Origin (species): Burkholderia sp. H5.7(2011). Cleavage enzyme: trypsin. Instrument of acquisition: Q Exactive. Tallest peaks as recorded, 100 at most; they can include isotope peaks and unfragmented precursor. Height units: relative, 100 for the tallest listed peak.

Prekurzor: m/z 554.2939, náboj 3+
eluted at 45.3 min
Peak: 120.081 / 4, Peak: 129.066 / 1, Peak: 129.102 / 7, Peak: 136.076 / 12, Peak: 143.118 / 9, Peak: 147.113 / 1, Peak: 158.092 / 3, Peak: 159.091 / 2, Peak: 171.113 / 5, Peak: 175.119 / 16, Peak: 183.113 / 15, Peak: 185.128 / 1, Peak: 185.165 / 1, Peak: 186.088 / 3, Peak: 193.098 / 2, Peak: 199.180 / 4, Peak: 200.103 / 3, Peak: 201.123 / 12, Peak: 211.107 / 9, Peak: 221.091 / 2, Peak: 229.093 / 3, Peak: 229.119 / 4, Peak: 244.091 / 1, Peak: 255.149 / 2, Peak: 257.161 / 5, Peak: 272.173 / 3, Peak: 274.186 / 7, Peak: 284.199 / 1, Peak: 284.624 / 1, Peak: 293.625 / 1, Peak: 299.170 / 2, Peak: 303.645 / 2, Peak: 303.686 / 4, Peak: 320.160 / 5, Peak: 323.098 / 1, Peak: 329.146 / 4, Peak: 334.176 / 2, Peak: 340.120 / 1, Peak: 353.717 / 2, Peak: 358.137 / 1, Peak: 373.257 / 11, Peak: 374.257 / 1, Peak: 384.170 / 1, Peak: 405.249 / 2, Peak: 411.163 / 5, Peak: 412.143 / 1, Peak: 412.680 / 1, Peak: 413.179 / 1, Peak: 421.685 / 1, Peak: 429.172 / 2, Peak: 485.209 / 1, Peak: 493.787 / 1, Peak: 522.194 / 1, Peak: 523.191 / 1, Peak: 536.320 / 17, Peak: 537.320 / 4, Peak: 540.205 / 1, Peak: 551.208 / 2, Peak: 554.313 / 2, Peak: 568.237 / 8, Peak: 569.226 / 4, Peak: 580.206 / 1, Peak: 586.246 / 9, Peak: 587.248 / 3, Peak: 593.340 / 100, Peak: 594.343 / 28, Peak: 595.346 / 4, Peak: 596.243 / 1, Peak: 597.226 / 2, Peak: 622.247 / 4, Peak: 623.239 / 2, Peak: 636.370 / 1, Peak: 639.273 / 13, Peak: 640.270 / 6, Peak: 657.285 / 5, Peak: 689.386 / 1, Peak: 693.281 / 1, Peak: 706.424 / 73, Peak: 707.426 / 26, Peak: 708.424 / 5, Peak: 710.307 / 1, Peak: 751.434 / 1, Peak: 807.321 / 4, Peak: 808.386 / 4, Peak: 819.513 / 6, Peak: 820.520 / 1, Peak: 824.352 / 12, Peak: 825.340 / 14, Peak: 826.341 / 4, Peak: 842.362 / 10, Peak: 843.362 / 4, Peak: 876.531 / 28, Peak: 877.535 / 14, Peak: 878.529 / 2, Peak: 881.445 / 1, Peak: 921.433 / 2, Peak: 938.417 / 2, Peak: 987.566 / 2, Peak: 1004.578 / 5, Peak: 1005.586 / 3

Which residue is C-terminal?
Residue: arginine (R).

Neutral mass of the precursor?
Multiplying (m/z − 1.00728) by 3 gives a neutral mass of 1659.860 Da.

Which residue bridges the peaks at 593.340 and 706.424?
The spacing comes out at 113.084. That corresponds to leucine or isoleucine (L/I), residue mass 113.084.

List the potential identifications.
EVENNAQGILGYVVR
Assignment confidence: 99%

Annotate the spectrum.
[(593.340, "y5"), (706.424, "y6"), (876.531, "y8"), (594.343, "y5 13C"), (707.426, "y6 13C"), (536.320, "y4"), (175.119, "y1"), (877.535, "y8 13C"), (825.340, "b8-NH3"), (639.273, "b6-H2O"), (824.352, "b8-H2O"), (201.123, "a2"), (136.076, "immonium Y"), (373.257, "y3"), (842.362, "b8"), (143.118, "internal GI-CO"), (586.246, "b5"), (211.107, "b2-H2O"), (568.237, "b5-H2O"), (274.186, "y2"), (640.270, "b6-H2O 13C"), (819.513, "y7"), (257.161, "y2-NH3"), (1004.578, "y9"), (708.424, "y6 13C2"), (657.285, "b6"), (171.113, "internal GI"), (320.160, "internal GYV"), (569.226, "b5-NH3"), (229.119, "b2"), (826.341, "b8-NH3 13C"), (595.346, "y5 13C2"), (843.362, "b8 13C"), (537.320, "y4 13C"), (200.103, "internal AQ"), (186.088, "internal NA"), (1005.586, "y9 13C"), (158.092, "y1-NH3"), (229.093, "internal NN"), (587.248, "b5 13C"), (429.172, "internal ENNA"), (334.176, "internal LGY"), (987.566, "y9-NH3"), (221.091, "internal GY"), (938.417, "b9-NH3"), (193.098, "internal GY-CO"), (353.717, "y6++"), (299.170, "internal QGI"), (820.520, "y7 13C"), (374.257, "y3 13C"), (358.137, "internal ENN"), (284.199, "internal GIL"), (244.091, "internal EN")]

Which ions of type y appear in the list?
y1, y2, y3, y4, y5, y6, y7, y8 and y9.